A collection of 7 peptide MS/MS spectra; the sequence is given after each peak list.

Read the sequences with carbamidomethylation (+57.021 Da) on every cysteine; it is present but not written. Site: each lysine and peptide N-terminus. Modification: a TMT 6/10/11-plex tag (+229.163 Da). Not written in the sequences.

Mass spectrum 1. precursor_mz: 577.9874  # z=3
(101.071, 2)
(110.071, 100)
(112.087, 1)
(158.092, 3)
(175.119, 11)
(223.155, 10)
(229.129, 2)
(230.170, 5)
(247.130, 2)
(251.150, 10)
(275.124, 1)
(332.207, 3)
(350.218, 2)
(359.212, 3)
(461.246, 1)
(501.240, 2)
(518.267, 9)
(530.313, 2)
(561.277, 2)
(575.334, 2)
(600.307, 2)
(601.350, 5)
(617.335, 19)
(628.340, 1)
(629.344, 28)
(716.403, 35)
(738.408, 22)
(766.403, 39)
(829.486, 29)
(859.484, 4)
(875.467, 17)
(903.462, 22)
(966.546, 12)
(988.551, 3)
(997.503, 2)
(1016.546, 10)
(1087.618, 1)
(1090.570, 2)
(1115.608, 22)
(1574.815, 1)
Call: EAQAHHLVVGSQAR
Est. probability: 0.99
Other contenders: none
Modifications: only the fixed ones; Taxon: Nematostella vectensis
What each peak is: 110.071 -> imm(H) | 766.403 -> b5 | 716.403 -> y7 | 829.486 -> y8 | 629.344 -> b4 | 738.408 -> a5 | 903.462 -> b6 | 1115.608 -> b8 | 617.335 -> y6 | 875.467 -> a6 | 966.546 -> y9 | 175.119 -> y1 | 1016.546 -> b7 | 223.155 -> internal-HL-CO | 251.150 -> internal-HL | 518.267 -> y5 | 601.350 -> a4 | 230.170 -> intact tag | 158.092 -> y1-NH3 | 359.212 -> b1 | 988.551 -> a7 | 350.218 -> internal-HLV | 530.313 -> a3 | 101.071 -> imm(Q) | 247.130 -> internal-HH-CO | 501.240 -> y5-NH3 | 229.129 -> y2-NH3 | 600.307 -> y6-NH3 | 275.124 -> internal-HH | 112.087 -> imm(R-NH3) | 1087.618 -> a8 | 461.246 -> y4

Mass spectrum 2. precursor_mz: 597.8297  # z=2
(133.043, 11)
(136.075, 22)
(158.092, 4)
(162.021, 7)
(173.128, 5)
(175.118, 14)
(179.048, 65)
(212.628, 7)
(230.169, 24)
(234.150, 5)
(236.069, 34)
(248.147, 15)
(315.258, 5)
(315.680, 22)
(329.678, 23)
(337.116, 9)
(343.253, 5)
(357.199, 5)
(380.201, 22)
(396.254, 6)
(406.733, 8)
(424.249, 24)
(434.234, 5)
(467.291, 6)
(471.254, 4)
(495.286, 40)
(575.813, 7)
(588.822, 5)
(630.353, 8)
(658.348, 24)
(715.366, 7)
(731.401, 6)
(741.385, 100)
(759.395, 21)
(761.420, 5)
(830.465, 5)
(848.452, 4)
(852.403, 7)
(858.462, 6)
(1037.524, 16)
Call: LTTSESATR
Est. probability: 0.90
Other contenders: none
Modifications: only the fixed ones; Taxon: Nematostella vectensis
What each peak is: 230.169 -> intact tag | 175.118 -> y1 | 852.403 -> y8 | 434.234 -> y4 | 315.258 -> a1 | 761.420 -> b5 | 588.822 -> prec-H2O 2+ | 343.253 -> b1 | 158.092 -> y1-NH3 | 848.452 -> b6

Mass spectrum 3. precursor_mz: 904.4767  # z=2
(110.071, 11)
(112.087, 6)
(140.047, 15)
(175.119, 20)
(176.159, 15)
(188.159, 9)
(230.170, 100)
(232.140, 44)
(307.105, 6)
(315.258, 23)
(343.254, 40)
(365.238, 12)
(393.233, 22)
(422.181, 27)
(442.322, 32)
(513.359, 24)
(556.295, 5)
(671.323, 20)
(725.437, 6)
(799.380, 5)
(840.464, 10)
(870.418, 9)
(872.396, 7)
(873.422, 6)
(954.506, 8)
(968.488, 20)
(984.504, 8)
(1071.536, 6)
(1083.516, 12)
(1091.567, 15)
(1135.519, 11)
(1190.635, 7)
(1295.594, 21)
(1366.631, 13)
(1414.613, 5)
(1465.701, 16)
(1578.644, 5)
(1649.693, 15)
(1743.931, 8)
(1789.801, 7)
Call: IVAPDDNHVISADGR
Est. probability: 0.99
Other contenders: none
Modifications: only the fixed ones; Taxon: Nematostella vectensis
What each peak is: 230.170 -> intact tag | 232.140 -> y2 | 343.254 -> b1 | 442.322 -> b2 | 513.359 -> b3 | 315.258 -> a1 | 1295.594 -> y12 | 968.488 -> y9 | 175.119 -> y1 | 1465.701 -> y14 | 1091.567 -> b8 | 1366.631 -> y13 | 1083.516 -> y10 | 110.071 -> imm(H) | 840.464 -> b6 | 954.506 -> b7 | 1190.635 -> b9 | 725.437 -> b5 | 112.087 -> imm(R-NH3)

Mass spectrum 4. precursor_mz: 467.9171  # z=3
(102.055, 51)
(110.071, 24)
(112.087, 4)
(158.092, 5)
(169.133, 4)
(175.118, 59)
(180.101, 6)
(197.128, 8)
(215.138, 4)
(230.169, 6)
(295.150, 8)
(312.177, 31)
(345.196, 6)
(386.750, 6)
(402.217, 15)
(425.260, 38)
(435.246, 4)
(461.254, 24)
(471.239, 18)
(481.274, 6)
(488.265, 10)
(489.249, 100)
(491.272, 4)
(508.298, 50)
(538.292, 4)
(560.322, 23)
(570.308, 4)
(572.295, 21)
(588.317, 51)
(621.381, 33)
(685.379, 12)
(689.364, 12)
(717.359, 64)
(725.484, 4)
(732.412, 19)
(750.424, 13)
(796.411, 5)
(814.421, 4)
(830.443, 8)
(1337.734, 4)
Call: DGSVELM[Oxidation]LHR
Est. probability: 0.99
Other contenders: none
Modifications: oxidation on M7; Taxon: Nematostella vectensis
What each peak is: 489.249 -> b3 | 717.359 -> b5 | 175.118 -> y1 | 102.055 -> imm(E) | 588.317 -> b4 | 508.298 -> y4-CH4SO | 425.260 -> y3 | 621.381 -> y5-CH4SO | 312.177 -> y2 | 461.254 -> a3 | 110.071 -> imm(H) | 560.322 -> a4 | 572.295 -> y4 | 471.239 -> b3-H2O | 402.217 -> b2 | 750.424 -> y6-CH4SO | 689.364 -> a5 | 685.379 -> y5 | 830.443 -> b6 | 295.150 -> y2-NH3 | 345.196 -> b1 | 230.169 -> intact tag | 158.092 -> y1-NH3 | 796.411 -> y6-H2O | 112.087 -> imm(R-NH3) | 814.421 -> y6 | 570.308 -> b4-H2O

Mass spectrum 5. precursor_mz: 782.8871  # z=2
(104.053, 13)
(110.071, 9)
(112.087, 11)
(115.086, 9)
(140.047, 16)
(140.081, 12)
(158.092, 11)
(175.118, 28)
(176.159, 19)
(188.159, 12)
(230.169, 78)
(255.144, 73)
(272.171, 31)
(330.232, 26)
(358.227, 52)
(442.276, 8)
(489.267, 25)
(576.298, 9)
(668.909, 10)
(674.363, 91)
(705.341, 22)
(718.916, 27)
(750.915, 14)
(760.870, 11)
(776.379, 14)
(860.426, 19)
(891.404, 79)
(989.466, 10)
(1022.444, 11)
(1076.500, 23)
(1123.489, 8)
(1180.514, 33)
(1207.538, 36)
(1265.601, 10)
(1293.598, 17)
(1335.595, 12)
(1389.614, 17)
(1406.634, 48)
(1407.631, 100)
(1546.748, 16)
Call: QMSEADMTGLPR
Est. probability: 0.99
Other contenders: none
Modifications: only the fixed ones; Taxon: Nematostella vectensis
What each peak is: 674.363 -> y6 | 891.404 -> b6 | 230.169 -> intact tag | 255.144 -> y2-NH3 | 358.227 -> b1 | 1207.538 -> y11 | 1180.514 -> b9 | 272.171 -> y2 | 175.118 -> y1 | 330.232 -> a1 | 489.267 -> b2 | 1076.500 -> y10 | 705.341 -> b4 | 860.426 -> y8 | 1293.598 -> b10 | 776.379 -> b5 | 104.053 -> imm(M) | 1022.444 -> b7 | 112.087 -> imm(R-NH3) | 158.092 -> y1-NH3 | 989.466 -> y9 | 1265.601 -> a10 | 576.298 -> b3 | 442.276 -> y4 | 1123.489 -> b8

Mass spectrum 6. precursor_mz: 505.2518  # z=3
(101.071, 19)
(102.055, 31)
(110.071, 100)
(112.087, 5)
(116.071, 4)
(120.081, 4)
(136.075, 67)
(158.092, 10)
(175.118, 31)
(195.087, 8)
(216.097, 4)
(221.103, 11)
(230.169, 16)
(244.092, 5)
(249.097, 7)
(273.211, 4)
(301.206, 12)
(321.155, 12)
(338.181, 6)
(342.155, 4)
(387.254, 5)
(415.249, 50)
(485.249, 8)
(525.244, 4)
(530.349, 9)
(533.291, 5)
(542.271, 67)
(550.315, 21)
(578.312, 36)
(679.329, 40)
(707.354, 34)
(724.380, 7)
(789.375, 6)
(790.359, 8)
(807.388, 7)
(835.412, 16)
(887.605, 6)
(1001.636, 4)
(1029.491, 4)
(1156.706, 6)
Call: ANYEQHGFYR
Est. probability: 0.99
Other contenders: none
Modifications: only the fixed ones; Taxon: Nematostella vectensis
What each peak is: 110.071 -> imm(H) | 136.075 -> imm(Y) | 542.271 -> y4 | 415.249 -> b2 | 679.329 -> y5 | 578.312 -> b3 | 707.354 -> b4 | 102.055 -> imm(E) | 175.118 -> y1 | 550.315 -> a3 | 101.071 -> imm(Q) | 230.169 -> intact tag | 835.412 -> b5 | 301.206 -> b1 | 321.155 -> y2-NH3 | 158.092 -> y1-NH3 | 485.249 -> y3 | 790.359 -> y6-NH3 | 195.087 -> internal-HG | 807.388 -> y6 | 338.181 -> y2 | 112.087 -> imm(R-NH3) | 387.254 -> a2 | 1029.491 -> b7 | 120.081 -> imm(F) | 342.155 -> internal-HGF | 273.211 -> a1 | 525.244 -> y4-NH3

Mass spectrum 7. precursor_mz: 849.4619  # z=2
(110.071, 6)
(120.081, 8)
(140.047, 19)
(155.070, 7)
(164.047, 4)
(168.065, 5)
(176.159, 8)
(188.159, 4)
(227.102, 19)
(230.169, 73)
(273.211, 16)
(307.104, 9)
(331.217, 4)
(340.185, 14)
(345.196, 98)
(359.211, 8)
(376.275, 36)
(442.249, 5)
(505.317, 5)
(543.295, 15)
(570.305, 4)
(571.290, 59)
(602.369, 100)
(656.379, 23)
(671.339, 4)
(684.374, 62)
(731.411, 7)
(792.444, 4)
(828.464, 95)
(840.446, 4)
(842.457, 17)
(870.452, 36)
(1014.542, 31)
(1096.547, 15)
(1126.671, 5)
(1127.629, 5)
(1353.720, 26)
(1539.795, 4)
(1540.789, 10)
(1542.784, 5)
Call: DPEIWPEPEK
Est. probability: 0.99
Other contenders: none
Modifications: only the fixed ones
What each peak is: 602.369 -> y3 | 345.196 -> b1 | 828.464 -> y5 | 230.169 -> intact tag | 684.374 -> b4 | 571.290 -> b3 | 376.275 -> y1 | 870.452 -> b5 | 1014.542 -> y6 | 1353.720 -> y9 | 656.379 -> a4 | 227.102 -> internal-PE | 842.457 -> a5 | 543.295 -> a3 | 1096.547 -> b7 | 340.185 -> internal-PEI | 731.411 -> y4 | 442.249 -> b2 | 1127.629 -> y7 | 505.317 -> y2 | 840.446 -> prec-H2O 2+

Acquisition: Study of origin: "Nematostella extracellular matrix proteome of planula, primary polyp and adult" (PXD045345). Source species: Nematostella vectensis. The digestion used trypsin. Mass spectrometer: Q Exactive.